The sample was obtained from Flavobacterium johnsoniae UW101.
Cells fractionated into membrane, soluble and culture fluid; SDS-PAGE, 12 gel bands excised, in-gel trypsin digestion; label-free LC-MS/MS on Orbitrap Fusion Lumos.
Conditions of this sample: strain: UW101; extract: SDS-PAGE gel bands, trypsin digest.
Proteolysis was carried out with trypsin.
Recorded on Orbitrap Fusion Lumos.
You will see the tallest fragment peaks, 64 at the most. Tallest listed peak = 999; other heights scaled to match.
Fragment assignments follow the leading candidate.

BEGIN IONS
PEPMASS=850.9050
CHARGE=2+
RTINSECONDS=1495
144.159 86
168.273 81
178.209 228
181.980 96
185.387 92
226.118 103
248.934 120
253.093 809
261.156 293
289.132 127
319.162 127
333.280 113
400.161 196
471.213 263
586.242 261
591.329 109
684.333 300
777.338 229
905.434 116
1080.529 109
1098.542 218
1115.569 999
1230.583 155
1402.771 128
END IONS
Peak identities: {"y2 +NK": 261.16, "y7": 777.34, "y8 +K": 905.43, "y10 +PL": 1115.57, "y12 2+ +HD": 684.33, "b3 +WFH": 471.21, "b4 +D": 586.24, "y10-NH3": 1098.54, "int HD": 253.09, "int FHD": 400.16}
Candidate peptides:
- WFHDPLKGSENENK, probability 0.90
Modified residues: none; Chemical formula: C76H109N21O24; Theoretical neutral mass: 1699.7954 Da; Precursor error: +0.0 ppm; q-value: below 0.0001; Protein: Uncharacterized protein (Fjoh_2059, A5FI83); Position in protein: 372-385; Observed mass: 1699.795 Da; Order not fixed by the main ion series: W1-F2, P5-L6, G8-E12, N13-K14